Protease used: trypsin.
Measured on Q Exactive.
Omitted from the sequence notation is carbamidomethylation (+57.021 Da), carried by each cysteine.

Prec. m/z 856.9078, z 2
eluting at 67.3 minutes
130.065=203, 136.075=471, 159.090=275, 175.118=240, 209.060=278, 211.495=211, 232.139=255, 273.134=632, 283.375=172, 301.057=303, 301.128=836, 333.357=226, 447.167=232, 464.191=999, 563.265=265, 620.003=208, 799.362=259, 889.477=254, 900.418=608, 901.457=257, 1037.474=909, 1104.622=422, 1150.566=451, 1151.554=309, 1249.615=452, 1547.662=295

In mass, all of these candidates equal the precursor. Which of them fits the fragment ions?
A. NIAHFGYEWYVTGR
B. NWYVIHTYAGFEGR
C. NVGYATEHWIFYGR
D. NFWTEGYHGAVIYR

The answer is B, NWYVIHTYAGFEGR.

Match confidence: 99%
Matched peaks: y1 (175.118), y2 (232.139), y7 (799.362), y8 (900.418), y9 (1037.474), y10 (1150.566), y11 (1249.615), b2 (301.128), b3 (464.191), b4 (563.265), b3-NH3 (447.167), a2 (273.134), imm. Y (136.075), imm. W (159.090)